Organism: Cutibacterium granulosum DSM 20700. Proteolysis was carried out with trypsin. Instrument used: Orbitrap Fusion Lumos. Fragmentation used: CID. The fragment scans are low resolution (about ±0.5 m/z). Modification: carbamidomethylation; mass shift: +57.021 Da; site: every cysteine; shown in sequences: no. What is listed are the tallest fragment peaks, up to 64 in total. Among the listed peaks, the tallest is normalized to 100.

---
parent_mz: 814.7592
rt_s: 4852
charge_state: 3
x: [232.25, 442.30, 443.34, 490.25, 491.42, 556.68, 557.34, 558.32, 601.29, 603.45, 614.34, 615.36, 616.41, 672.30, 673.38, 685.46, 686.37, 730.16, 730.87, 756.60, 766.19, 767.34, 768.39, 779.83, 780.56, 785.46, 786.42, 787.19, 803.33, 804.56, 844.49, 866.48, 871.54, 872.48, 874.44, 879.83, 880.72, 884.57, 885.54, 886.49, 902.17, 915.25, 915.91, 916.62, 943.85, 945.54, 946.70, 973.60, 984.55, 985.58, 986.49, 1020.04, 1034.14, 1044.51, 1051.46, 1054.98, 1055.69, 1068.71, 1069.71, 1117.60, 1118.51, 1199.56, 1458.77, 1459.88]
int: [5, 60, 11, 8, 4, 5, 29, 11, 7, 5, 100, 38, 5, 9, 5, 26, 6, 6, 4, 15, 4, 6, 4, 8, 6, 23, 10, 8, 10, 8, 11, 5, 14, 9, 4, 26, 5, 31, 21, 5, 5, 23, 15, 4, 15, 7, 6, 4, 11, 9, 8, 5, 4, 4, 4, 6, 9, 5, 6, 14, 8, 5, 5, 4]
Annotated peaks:
- y2, 232.25
- y4, 442.30
- y5, 557.34
- y6, 614.34
- y7, 685.46
- y8, 756.60
- y9, 871.54
- y10, 984.55
- b6, 601.29
- b7, 672.30
- b8, 785.46
- b9, 884.57
- b14, 1458.77
- b17(2+), 879.83
- b18(2+), 915.25
- b19(2+), 943.85
- b8-18, 767.34
- b9-18, 866.48
- b12-18, 1199.56
- y4 13C, 443.34
- y5 13C, 558.32
- y6 13C, 615.36
- y7 13C, 686.37
- b8 13C, 786.42
- y9 13C, 872.48
- b9 13C, 885.54
- b14 13C, 1459.88
Match: TEVAAEALVTTMQILDAAGDPLGR
Estimated probability: 99%
Calculated monoisotopic mass: 2441.2472 Da | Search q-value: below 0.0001 | Residues whose order the peaks leave open: T1-E6, T10-I14, P21-L22, G23-R24